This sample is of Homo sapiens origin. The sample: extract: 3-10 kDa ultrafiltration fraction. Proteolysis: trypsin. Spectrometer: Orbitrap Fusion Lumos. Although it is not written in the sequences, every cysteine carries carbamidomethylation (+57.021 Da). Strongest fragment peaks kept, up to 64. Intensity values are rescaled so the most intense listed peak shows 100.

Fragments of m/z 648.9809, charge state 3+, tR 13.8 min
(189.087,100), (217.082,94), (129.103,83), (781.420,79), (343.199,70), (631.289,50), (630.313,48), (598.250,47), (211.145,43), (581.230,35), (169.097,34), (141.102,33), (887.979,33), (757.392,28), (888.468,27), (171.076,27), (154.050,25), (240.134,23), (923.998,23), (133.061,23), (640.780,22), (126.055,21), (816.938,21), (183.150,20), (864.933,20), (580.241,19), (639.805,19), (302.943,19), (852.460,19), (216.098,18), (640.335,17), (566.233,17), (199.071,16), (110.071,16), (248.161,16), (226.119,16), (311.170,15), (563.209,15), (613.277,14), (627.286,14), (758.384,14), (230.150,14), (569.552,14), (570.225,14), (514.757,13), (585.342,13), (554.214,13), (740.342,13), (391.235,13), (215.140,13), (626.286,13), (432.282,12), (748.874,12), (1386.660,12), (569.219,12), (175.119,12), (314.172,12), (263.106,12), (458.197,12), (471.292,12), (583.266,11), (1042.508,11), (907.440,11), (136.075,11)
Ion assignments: 133.061 = y1 | 343.199 = y3 | 471.292 = y4 | 585.342 = y5 | 1042.508 = y9 | 757.392 = y14^2 | 864.933 = y16^2 | 217.082 = b2 | 748.874 = y14-NH3^2 | 199.071 = b2-H2O | 189.087 = a2
Peptide call: SESQGNATKNDDLNKPIN [90%]
Modified residues: none
Calculated mass: 1943.9185 Da
Mass error: +1.2 ppm
Matched intensity: 25%
Cleavages seen: 7 of 17
Species: Homo sapiens
Neutral mass: 1943.921 Da